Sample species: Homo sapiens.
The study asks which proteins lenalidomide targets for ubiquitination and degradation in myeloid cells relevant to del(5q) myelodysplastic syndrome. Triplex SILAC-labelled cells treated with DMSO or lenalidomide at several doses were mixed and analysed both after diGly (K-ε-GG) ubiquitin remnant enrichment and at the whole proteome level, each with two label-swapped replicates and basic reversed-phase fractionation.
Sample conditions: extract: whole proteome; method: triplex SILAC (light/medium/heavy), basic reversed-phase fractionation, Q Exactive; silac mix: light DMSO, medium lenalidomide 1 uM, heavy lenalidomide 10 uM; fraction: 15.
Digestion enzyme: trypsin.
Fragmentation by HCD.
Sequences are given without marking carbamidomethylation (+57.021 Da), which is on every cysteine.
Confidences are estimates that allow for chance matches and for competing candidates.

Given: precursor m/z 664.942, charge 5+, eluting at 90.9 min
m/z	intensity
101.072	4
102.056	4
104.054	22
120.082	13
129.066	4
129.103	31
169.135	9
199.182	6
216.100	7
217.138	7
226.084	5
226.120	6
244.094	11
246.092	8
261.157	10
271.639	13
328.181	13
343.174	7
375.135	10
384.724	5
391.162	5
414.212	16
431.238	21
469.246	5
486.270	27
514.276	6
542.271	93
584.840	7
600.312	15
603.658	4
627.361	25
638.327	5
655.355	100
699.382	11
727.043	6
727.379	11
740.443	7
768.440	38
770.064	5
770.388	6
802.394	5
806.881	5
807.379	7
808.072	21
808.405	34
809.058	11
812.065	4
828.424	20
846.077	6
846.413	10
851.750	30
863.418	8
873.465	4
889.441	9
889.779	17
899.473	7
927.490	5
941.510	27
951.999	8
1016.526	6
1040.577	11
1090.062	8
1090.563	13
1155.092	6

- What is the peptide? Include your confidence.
  RGEAQLLMNEFESAKGDFEKVLEVNPQNK - very high, 99%

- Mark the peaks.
  Imm-Q: 101.072
Imm-E: 102.056
Imm-M: 104.054
Imm-F: 120.082
y1-18: 129.103
int(NE-28): 216.100
int(NE-18): 226.084
int(PQ): 226.120
int(NE): 244.094
int(MN): 246.092
y2: 261.157
b5^2: 271.639
b6^2: 328.181
b3: 343.174
int(MNE): 375.135
b7^2: 384.724
int(NEF): 391.162
b4: 414.212
y4-17: 469.246
y4: 486.270
a5: 514.276
b5: 542.271
y10^2: 584.840
y5: 600.312
a6: 627.361
b6-17: 638.327
b6: 655.355
y6: 699.382
y19^3: 727.043
y19^3 M+1: 727.379
a7: 740.443
b7: 768.440
y20^3: 770.064
y21^3: 808.072
y21^3 M+1: 808.405
y7: 828.424
y22^3: 851.750
y23^3: 889.441
y23^3 M+1: 889.779
b8: 899.473
y8: 941.510
y17^2: 951.999
y18^2: 1016.526
y9: 1040.577
y19^2: 1090.062
y19^2 M+1: 1090.563

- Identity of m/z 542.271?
  Identity of m/z 542.271: b5 - the first 5 residues (RGEAQ), charge 1+.